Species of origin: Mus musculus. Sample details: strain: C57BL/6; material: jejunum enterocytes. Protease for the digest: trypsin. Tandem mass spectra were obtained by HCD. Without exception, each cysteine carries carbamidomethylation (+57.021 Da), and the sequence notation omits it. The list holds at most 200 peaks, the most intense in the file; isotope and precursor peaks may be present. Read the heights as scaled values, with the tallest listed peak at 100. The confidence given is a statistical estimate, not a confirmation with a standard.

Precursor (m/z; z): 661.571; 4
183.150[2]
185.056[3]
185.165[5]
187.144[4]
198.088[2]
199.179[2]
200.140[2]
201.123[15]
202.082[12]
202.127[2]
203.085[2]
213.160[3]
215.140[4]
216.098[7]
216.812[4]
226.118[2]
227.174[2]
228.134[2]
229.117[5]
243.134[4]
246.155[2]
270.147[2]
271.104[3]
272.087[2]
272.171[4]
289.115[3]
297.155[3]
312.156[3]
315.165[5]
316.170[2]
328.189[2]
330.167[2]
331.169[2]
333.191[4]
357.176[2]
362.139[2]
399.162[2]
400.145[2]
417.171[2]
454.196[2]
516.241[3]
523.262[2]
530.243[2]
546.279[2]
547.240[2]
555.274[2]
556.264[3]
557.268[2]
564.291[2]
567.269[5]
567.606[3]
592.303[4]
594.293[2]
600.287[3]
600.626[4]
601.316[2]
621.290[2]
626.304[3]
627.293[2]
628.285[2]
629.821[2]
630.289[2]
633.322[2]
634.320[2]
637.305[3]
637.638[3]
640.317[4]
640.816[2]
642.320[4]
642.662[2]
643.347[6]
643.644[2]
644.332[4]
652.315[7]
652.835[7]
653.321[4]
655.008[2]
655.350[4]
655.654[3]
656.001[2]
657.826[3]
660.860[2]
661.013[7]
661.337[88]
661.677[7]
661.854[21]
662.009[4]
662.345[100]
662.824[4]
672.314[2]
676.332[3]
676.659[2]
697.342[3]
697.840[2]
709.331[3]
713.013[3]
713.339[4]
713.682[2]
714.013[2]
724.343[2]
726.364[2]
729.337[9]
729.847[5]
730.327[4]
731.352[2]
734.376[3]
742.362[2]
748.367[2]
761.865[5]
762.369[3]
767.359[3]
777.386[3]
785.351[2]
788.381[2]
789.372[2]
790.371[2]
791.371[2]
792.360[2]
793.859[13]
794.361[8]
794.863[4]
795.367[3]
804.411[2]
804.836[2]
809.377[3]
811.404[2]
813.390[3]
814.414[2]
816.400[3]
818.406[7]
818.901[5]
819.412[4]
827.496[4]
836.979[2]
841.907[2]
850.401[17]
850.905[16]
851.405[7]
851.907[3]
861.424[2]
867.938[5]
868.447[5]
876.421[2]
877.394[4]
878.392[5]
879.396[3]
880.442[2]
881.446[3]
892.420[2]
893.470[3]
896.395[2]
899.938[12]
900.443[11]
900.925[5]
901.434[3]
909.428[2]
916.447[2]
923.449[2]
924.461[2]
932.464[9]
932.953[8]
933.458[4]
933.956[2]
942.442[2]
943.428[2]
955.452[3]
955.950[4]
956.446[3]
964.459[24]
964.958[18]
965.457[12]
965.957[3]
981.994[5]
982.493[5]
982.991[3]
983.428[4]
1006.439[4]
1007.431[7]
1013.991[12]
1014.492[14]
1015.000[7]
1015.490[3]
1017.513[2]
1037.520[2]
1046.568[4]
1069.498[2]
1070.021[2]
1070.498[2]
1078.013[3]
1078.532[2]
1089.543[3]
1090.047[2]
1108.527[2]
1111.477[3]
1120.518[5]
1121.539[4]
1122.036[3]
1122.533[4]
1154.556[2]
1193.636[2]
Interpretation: SISNSQVEVLENCGHSVVM[Oxidation]ERPR (prob. 99%)
Modifications: oxidation on M19
Calculated mass: 2642.2541 Da
Backbone bonds with an ion: 12 of 22
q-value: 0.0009
Source protein: Monoacylglycerol lipase ABHD6 (Abhd6, Q8R2Y0)
Measured neutral mass: 2642.255 Da
Order taken from the database: S1-I2, S3-N4, G14-R21, P22-R23
Fragment ions:
201.12  b2
202.13  b2 13C
270.15  b3-H2O
271.10  internal SNS-H2O
272.17  y2
289.12  internal SNS
297.16  internal ISN-H2O
315.17  internal ISN
316.17  internal ISN 13C
357.18  internal QVE
417.17  internal SNSQ
555.27  y9-NH3^2+
567.27  y14^3+
567.61  y14^3+ 13C
592.30  y10^2+
600.29  y15^3+
600.63  y15^3+ 13C
640.32  y11-CH4SO^2+
640.82  y11-CH4SO^2+ 13C
672.31  y11^2+
676.33  y17^3+
697.34  y12-CH4SO^2+
697.84  y12-CH4SO^2+ 13C
729.34  y12^2+
761.87  y13-CH4SO^2+
762.37  y13-CH4SO^2+ 13C
785.35  y13-NH3^2+
791.37  b21^3+
793.86  y13^2+
794.36  y13^2+ 13C
794.86  y13^2+ 13C2
795.37  y13^2+ 13C3
818.41  y14-CH4SO^2+
818.90  y14-CH4SO^2+ 13C
850.40  y14^2+
850.91  y14^2+ 13C
851.41  y14^2+ 13C2
851.91  y14^2+ 13C3
867.94  y15-CH4SO^2+
868.45  y15-CH4SO^2+ 13C
899.94  y15^2+
900.44  y15^2+ 13C
955.45  y16-H2O^2+
955.95  y16-H2O^2+ 13C
956.45  y16-H2O^2+ 13C2
964.46  y16^2+
964.96  y16^2+ 13C
965.46  y16^2+ 13C2
965.96  y16^2+ 13C3
981.99  y17-CH4SO^2+
982.49  y17-CH4SO^2+ 13C
982.99  y17-CH4SO^2+ 13C2
1013.99  y17^2+
1014.49  y17^2+ 13C
1015.00  y17^2+ 13C2
1069.50  y18-NH3^2+
1078.01  y18^2+
1089.54  y19-CH4SO^2+
1090.05  y19-CH4SO^2+ 13C
1121.54  y19^2+
1122.04  y19^2+ 13C
1122.53  y19^2+ 13C2